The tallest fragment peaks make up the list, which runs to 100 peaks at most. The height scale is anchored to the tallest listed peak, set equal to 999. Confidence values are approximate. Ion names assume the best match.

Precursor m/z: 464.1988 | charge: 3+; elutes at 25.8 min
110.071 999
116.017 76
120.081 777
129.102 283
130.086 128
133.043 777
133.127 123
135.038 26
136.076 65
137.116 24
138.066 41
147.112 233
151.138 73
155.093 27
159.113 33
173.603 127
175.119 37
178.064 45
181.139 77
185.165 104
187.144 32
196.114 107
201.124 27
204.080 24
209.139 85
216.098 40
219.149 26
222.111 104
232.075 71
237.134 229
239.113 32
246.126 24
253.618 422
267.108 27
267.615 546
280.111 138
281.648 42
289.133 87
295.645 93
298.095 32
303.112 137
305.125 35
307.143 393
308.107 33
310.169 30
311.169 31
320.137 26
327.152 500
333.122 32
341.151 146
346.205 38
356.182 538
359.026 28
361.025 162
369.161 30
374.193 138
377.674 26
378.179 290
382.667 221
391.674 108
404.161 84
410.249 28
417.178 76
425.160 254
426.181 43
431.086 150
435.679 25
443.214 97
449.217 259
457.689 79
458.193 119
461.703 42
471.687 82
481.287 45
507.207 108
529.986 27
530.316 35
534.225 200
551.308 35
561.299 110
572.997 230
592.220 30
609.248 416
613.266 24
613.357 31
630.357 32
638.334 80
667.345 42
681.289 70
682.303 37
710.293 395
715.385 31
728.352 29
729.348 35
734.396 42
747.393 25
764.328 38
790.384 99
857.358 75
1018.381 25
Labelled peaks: {"y1": 147.112, "y2": 307.143, "y3": 378.179, "y4": 449.217, "y5": 609.248, "y5^2": 305.125, "y6": 710.293, "y7": 857.358, "b2": 237.134, "b3": 374.193, "b4": 534.225, "b4^2": 267.615, "b5": 681.289, "b5^2": 341.151, "b6^2": 391.674, "b7^2": 471.687, "b8^2": 507.207, "y1-H2O": 129.102, "y1-NH3": 130.086, "y2-H2O": 289.133, "y5-NH3": 592.220, "b3-H2O": 356.182, "b6-H2O": 764.328, "b6-H2O^2": 382.667, "a2": 209.139, "precursor-H2O^3": 458.193, "internal-C(cam)A-CO": 204.080, "internal-C(cam)A": 232.075, "internal-C(cam)F-CO": 280.111, "internal-HC(cam)": 298.095, "internal-C(cam)AA": 303.112, "internal-C(cam)F": 308.107, "internal-TC(cam)A": 333.122, "internal-TC(cam)AA": 404.161, "immonium H": 110.071, "immonium F": 120.081, "immonium C(cam)": 133.043}
Putative peptide: HVHC(cam)FTC(cam)AAC(cam)K (99%)
Molecular formula: C57H87N19O16S3; Precursor mass error: +0.4 ppm; Backbone bonds with an ion: 9 of 10; Taxon: Homo sapiens

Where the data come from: The sample under study is from Homo sapiens. Sample conditions: strain: HCA2-hTert; material: primary fibroblasts; genotype: ATG5 knockout; treatment: heavy SILAC labeling (13C6 Arg, 13C6 Lys); time: 4 days of labeling; medium: SILAC MEM with 15% dialyzed FBS; setting: confluent quiescent culture; fraction: 6. Peptide fragmentation: HCD.